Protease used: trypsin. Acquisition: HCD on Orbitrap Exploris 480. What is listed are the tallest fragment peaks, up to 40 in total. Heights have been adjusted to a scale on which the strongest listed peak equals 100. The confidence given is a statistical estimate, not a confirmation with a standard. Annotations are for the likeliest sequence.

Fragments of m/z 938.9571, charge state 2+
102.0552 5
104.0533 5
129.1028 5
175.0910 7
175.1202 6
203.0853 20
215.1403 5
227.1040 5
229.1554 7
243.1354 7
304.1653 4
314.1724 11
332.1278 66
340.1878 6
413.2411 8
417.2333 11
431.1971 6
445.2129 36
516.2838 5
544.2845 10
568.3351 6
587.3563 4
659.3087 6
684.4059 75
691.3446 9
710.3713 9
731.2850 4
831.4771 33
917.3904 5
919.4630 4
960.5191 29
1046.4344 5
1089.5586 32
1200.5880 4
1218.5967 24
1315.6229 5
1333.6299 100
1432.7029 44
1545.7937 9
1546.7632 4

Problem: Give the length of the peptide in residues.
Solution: The peptide is 16 residues long.

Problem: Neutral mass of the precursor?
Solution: (m/z − 1.00728) × 2 = 1875.900 Da.

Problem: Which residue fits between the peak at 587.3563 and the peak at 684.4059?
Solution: Gap of 97.0496 observed, consistent with residue mass 97.0528 for proline (P).

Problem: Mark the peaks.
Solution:
  175.1202 y1
  304.1653 y2
  587.3563 y5
  684.4059 y6
  831.4771 y7
  960.5191 y8
  1089.5586 y9
  1218.5967 y10
  1333.6299 y11
  1432.7029 y12
  1545.7937 y13
  203.0853 b2
  332.1278 b3
  445.2129 b4
  544.2845 b5
  659.3087 b6
  917.3904 b8
  1046.4344 b9
  1200.5880 y10-18
  1315.6229 y11-18
  175.0910 a2
  516.2838 a5
  215.1403 int(EL-28)
  243.1354 int(EL)
  314.1724 int(AEL)
  413.2411 int(AELV)
  431.1971 int(EFPG)
  102.0552 Imm-E
  104.0533 Imm-M

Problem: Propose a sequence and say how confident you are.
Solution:
- MAELVDEEEFPGLLER (confidence 99%)

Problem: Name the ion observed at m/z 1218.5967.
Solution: The ion y10 accounts for m/z 1218.5967: the last 10 residues (EEEFPGLLER), charge 1+.

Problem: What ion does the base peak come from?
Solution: The signal at m/z 1333.6299 is annotated y11: the last 11 residues (DEEEFPGLLER), charge 1+.

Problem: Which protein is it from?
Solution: Adenylosuccinate synthetase (purA, A0A1M6D4E7, Desulfofundulus thermosubterraneus), residues 147 to 162.

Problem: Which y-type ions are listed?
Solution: y1, y2, y5, y6, y7, y8, y9, y10, y11, y12 and y13.